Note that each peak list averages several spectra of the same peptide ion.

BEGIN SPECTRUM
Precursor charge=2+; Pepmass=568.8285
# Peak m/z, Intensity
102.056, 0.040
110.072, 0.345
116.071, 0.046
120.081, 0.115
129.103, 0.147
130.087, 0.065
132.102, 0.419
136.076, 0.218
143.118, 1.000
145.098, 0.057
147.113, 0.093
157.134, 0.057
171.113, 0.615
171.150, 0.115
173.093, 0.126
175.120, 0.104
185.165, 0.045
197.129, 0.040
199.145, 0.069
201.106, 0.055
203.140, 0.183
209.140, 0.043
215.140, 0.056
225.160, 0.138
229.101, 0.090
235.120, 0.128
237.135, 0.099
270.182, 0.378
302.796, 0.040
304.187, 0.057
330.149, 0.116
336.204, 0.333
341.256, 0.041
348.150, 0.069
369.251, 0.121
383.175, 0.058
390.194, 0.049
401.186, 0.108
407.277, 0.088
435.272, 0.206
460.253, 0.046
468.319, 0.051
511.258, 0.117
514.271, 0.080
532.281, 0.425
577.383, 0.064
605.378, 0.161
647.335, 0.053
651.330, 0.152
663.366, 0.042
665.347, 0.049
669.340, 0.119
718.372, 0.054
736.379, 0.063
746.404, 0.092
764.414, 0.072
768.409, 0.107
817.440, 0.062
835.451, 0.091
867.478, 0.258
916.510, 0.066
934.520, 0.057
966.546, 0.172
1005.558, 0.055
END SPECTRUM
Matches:
1. GLVVVHPMTAL | very high, 99%
PTMs: none
Molecular formula: C52H89N13O13S
Calculated monoisotopic mass: 1135.6424 Da
Cleavages seen: 8 of 10
Source protein: Uncharacterized protein YibL (yibL, P0ADK8)
Location: 93-103
Annotated peaks: 143.118: a_2, 171.113: b_2, 532.281: y_5, 132.102: y_1, 270.182: b_3, 110.072: immonium H, 336.204: int. VVH, 867.478: y_8, 435.272: int. VVVH, 203.140: y_2, 966.546: y_9, 605.378: b_6, 651.330: y_6-H2O, 235.120: int. HP, 173.093: int. TA, 369.251: b_4, 669.340: y_6, 330.149: int. PMT, 171.150: int. VV-CO, 401.186: int. PMTA, 768.409: y_7, 237.135: int. VH, 229.101: int. PM, 514.271: y_5-H2O, 199.145: int. VV, 916.510: b_9-H2O, 577.383: a_6, 304.187: y_3, 145.098: int. TA-CO, 934.520: b_9, 201.106: int. PM-CO, 1005.558: b_10, 468.319: b_5, 209.140: int. VH-CO, 341.256: a_4

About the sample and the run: Species: Escherichia coli. Method used for fragmentation: HCD.